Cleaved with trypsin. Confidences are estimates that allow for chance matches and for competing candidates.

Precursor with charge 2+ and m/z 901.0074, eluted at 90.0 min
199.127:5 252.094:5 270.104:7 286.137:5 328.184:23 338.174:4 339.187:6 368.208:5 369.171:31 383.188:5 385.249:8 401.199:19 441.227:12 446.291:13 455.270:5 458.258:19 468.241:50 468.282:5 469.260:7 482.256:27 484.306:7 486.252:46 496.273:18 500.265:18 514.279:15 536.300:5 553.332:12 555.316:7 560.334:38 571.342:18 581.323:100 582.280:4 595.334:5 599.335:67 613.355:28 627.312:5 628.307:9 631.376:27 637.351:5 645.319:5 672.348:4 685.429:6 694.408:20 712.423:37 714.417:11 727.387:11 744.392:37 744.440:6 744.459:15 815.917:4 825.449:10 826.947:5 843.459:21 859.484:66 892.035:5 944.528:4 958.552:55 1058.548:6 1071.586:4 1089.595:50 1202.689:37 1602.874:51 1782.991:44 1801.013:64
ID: VVEGTILMVDLANSIVK - very high
Mods: none; Elemental formula: C80H141N19O25S; Calculated mass: 1800.0067 Da; Mass error: -3.6 ppm; Matched intensity: 70%; Bonds covered: 11 of 16
Peak annotations:
199.127 5 ?
252.094 5 ?
270.104 7 ?
286.137 5 int. VEG
328.184 23 b3
338.174 4 ?
339.187 6 ?
368.208 5 ?
369.171 31 ?
383.188 5 ?
385.249 8 ?
401.199 19 int. EGTI
441.227 12 ?
446.291 13 y4
455.270 5 ?
458.258 19 a5
468.241 50 b5-H2O
468.282 5 ?
469.260 7 ?
482.256 27 ?
484.306 7 ?
486.252 46 b5
496.273 18 ?
500.265 18 ?
514.279 15 ?
536.300 5 y10-H2O 2+
553.332 12 ?
555.316 7 ?
560.334 38 y5
571.342 18 a6
581.323 100 b6-H2O
582.280 4 ?
595.334 5 ?
599.335 67 b6
613.355 28 y6-H2O
627.312 5 ?
628.307 9 ?
631.376 27 y6
637.351 5 ?
645.319 5 ?
672.348 4 ?
685.429 6 ?
694.408 20 b7-H2O
712.423 37 b7
714.417 11 ?
727.387 11 ?
744.392 37 ?
744.440 6 ?
744.459 15 y7
815.917 4 ?
825.449 10 b8-H2O
826.947 5 ?
843.459 21 b8
859.484 66 y8
892.035 5 ?
944.528 4 ?
958.552 55 y9
1058.548 6 ?
1071.586 4 y10-H2O
1089.595 50 y10
1202.689 37 y11
1602.874 51 y15
1782.991 44 ?
1801.013 64 precursor